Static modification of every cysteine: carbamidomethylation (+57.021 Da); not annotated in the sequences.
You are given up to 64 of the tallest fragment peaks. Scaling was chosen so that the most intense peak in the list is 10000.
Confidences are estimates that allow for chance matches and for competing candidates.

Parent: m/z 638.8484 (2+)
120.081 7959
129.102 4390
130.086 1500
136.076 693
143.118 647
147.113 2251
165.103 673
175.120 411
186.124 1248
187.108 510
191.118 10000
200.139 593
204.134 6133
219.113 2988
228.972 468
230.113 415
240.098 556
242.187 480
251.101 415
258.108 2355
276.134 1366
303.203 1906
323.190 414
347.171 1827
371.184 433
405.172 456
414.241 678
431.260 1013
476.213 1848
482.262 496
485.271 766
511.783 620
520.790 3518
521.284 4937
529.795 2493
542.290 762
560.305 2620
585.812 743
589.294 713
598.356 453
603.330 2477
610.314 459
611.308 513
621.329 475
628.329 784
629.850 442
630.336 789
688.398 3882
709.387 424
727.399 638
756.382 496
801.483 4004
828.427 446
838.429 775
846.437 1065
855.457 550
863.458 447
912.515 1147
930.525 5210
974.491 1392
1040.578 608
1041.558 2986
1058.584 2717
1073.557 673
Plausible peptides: {"AFQELKEQVGK": "near certain"}
PTMs: none; Calculated mass: 1275.6823 Da; Bond coverage: 10 of 10; Order not shown by the fragments: none
Peaks accounted for: F immonium = 120.081; y1-H2O = 129.102; y1-NH3 = 130.086; y1 = 147.113; y2-H2O = 186.124; y2-NH3 = 187.108; a2 = 191.118; y2 = 204.134; b2 = 219.113; internal QE-CO = 230.113; internal QE-H2O = 240.098; internal LK = 242.187; internal QE = 258.108; internal FQ = 276.134; y3 = 303.203; b3 = 347.171; y4 = 431.260; b4 = 476.213; internal KEQV = 485.271; y9-H2O++ = 520.790; y9-NH3++ = 521.284; y9++ = 529.795; y5-H2O = 542.290; y5 = 560.305; b5 = 589.294; y10++ = 603.330; parent-NH3++ = 630.336; y6 = 688.398; y7 = 801.483; b7-H2O = 828.427; b7 = 846.437; y8-H2O = 912.515; y8 = 930.525; b8 = 974.491; y9-H2O = 1040.578; y9-NH3 = 1041.558; y9 = 1058.584; b9 = 1073.557

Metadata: The sample: organism: Metallosphaera javensis; material: whole cells; treatment: none (host monoculture). Cleavage enzyme: trypsin. Instrument: Orbitrap Exploris 480, HCD.